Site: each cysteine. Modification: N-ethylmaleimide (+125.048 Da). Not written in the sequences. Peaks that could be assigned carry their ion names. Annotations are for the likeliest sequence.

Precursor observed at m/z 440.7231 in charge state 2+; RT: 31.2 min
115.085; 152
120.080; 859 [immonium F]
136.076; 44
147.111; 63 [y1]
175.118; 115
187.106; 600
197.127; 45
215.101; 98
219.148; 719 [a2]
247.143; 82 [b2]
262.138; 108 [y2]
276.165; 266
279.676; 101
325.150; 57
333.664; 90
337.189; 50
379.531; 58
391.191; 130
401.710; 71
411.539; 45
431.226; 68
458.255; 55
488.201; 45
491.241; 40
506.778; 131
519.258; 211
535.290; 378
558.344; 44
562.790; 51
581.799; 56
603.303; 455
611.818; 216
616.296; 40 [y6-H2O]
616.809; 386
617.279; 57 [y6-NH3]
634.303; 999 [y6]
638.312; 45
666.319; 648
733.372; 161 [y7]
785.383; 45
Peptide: FVDGSLDK
Confidence: high
Molecular formula: C39H61N9O14
Mass error: -2.4 ppm
Bond coverage: 4 of 7
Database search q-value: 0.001
Order taken from the database: D3-L6

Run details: Species in the dataset: Yarrowia lipolytica and Rhodotorula toruloides. The peptides come from proteins digested with trypsin. The experiment used HCD for fragmentation.